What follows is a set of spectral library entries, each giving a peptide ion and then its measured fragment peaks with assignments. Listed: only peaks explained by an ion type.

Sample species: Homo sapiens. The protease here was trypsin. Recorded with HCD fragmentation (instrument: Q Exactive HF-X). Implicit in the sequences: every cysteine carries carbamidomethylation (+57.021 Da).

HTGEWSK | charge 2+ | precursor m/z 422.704
```
102.056, 5 "immonium E"
110.072, 100 "immonium H"
129.103, 30 "y(1)-18"
130.087, 22 "y(1)-17"
147.114, 24 "y(1)"
159.078, 4 "internal TG"
159.093, 16 "immonium W"
211.121, 4 "a(2)"
216.136, 8 "y(2)-18"
234.147, 22 "y(2)"
239.115, 19 "b(2)"
288.121, 6 "internal TGE"
407.170, 5 "b(4)-18"
413.698, 42 "parent-18^2"
420.227, 14 "y(3)"
425.180, 11 "b(4)"
606.289, 12 "y(5)"
611.262, 6 "b(5)"
680.284, 5 "b(6)-18"
698.291, 3 "b(6)"
707.342, 19 "y(6)"
```
Conf.: 99%

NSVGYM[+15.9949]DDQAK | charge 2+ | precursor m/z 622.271
```
129.103, 26 "y(1)-18"
136.077, 18 "immonium Y"
147.113, 15 "y(1)"
174.088, 65 "a(2)"
184.073, 31 "b(2)-18"
202.084, 100 "b(2)"
283.143, 66 "b(3)-18"
284.126, 19 "b(3)-17"
301.152, 59 "b(3)"
329.181, 26 "y(3)-17"
346.209, 21 "y(3)"
443.688, 19 "y(7)^2"
461.236, 29 "y(4)"
472.195, 17 "y(8)^2"
521.726, 20 "y(9)^2"
576.269, 33 "y(5)"
723.300, 40 "y(6)"
879.394, 86 "y(8)-64"
886.363, 21 "y(7)"
943.393, 98 "y(8)"
978.451, 16 "y(9)-64"
1042.456, 17 "y(9)"
```
Conf.: 99%